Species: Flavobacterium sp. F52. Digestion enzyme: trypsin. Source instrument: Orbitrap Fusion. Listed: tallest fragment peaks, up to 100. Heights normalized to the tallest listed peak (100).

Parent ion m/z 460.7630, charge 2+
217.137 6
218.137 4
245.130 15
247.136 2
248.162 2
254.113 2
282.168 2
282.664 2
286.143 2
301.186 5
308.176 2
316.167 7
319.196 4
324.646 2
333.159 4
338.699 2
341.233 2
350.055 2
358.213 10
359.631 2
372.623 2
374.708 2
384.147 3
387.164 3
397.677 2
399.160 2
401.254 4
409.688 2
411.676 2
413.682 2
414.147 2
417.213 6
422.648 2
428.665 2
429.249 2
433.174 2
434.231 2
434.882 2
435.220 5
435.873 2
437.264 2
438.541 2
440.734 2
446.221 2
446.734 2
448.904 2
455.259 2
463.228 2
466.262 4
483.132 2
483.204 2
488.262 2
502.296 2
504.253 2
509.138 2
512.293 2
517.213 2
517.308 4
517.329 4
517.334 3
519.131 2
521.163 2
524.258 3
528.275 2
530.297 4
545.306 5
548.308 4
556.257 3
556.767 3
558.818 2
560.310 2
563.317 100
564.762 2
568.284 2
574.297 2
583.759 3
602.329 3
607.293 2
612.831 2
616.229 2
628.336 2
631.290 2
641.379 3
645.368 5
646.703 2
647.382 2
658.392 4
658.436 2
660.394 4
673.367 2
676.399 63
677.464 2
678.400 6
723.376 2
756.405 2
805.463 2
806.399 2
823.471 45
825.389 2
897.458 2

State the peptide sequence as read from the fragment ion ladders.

Precursor record: m/z 460.7630 | charge 2+ | neutral mass 919.511 Da.

y series, reading in from the C-terminus, initial value water plus a proton (19.018):
y2 248.162: +229.144 = a gap, perhaps K + T
y3 319.196: +71.034 = A
y4 466.262: +147.066 = F
y5 563.317: +97.055 = P
y6 676.399: +113.082 = L/I
y7 823.471: +147.072 = F
The last y ion falls 97.05 short of MH+, which corresponds to P

b ladder, read from the N-terminal end, beginning with a proton (1.007):
b2 245.130: +244.123 = a gap, perhaps F + P, or L/I + M
b3 358.213: +113.083 = L/I
b4 455.259: +97.046 = P
b5 602.329: +147.070 = F
b6 673.367: +71.038 = A
From the last b ion up to MH+ less water: 229.14 = a gap, perhaps K + T

Result: PFLPFA<gap 229.144>, incomplete where a mass is shown. I and L are not distinguished.

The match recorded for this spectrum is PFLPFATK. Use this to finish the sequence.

TK accounts for the 229.144 gap (calc. 229.143).
The whole peptide comes to 919.517 Da, against 919.511 measured.

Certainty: 99%
Labelled peaks: 248.16 [y2]; 319.20 [y3]; 466.26 [y4]; 563.32 [y5]; 282.17 [y5++]; 676.40 [y6]; 338.70 [y6++]; 823.47 [y7]; 245.13 [b2]; 358.21 [b3]; 455.26 [b4]; 602.33 [b5]; 673.37 [b6]; 301.19 [y3-H2O]; 545.31 [y5-H2O]; 658.39 [y6-H2O]; 805.46 [y7-H2O]; 756.41 [b7-H2O]; 217.14 [a2]; 645.37 [a6]; 316.17 [internal-PFA]; 417.21 [internal-PFAT]; 429.25 [internal-LPFA]